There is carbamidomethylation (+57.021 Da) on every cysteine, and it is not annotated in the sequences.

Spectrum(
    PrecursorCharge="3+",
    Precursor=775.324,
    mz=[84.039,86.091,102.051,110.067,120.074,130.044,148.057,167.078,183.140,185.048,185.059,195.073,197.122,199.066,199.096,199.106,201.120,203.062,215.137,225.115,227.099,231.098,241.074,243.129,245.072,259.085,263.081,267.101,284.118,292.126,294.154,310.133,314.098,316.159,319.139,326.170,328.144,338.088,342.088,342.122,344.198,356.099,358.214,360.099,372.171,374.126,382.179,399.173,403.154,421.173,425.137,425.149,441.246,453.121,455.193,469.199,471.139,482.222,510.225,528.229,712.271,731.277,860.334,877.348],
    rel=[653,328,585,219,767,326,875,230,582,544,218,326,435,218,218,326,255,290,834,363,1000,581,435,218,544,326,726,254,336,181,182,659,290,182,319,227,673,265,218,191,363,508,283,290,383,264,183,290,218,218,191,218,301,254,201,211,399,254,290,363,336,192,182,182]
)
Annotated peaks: [(215.137, "a2"), (372.171, "b3"), (731.277, "b6"), (877.348, "y8")]
Suggested sequence: ELEEDDEPLFTEPETAESDE
Confidence in the match: 0.60

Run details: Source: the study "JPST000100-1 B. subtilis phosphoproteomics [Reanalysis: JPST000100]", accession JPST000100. The sample originates from Bacillus subtilis. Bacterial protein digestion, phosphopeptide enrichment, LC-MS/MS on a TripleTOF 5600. The sample: extract: phosphopeptide enrichment. The digestion used trypsin. What were the spectra measured on? TripleTOF 5600.